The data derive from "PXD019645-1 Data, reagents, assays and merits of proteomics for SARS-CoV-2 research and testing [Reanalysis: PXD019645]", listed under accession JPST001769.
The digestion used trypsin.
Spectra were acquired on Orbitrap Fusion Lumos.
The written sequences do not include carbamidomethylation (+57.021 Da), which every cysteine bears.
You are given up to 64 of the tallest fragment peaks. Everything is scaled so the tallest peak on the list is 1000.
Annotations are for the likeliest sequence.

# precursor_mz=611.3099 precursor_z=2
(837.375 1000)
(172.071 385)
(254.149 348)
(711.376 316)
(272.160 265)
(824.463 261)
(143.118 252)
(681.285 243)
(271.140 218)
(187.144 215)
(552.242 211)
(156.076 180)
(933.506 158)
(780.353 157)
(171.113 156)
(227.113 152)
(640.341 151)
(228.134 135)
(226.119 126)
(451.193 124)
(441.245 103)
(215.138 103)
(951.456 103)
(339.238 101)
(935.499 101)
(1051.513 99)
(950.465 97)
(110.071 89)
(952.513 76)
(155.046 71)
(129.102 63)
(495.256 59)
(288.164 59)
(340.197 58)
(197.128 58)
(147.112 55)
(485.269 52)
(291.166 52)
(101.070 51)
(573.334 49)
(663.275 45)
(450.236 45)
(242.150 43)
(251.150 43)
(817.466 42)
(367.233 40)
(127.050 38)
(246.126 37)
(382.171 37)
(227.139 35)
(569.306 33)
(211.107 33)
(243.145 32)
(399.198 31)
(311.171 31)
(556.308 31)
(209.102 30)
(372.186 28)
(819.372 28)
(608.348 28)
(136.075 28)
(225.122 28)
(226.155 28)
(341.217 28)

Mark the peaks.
{"147.11": "y_1", "291.17": "y_3", "451.19": "y_4", "552.24": "y_5", "681.29": "y_6", "780.35": "y_7", "837.38": "y_8", "950.47": "y_9", "1051.51": "y_10", "171.11": "b_2", "272.16": "b_3", "129.10": "y_1-H2O", "663.28": "y_6-H2O", "382.17": "y_7-NH3^2", "819.37": "y_8-H2O", "254.15": "b_3-H2O", "367.23": "b_4-H2O", "143.12": "a_2", "187.14": "internal-LT-CO", "197.13": "internal-LT-H2O", "215.14": "internal-LT"}

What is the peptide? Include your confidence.
GLTLGVETCGSK
Confidence: 99%
Close rivals: n/a

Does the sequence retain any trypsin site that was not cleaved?
No site was missed.

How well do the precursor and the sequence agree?
The expected m/z is 611.3108, making the error -1.5 ppm.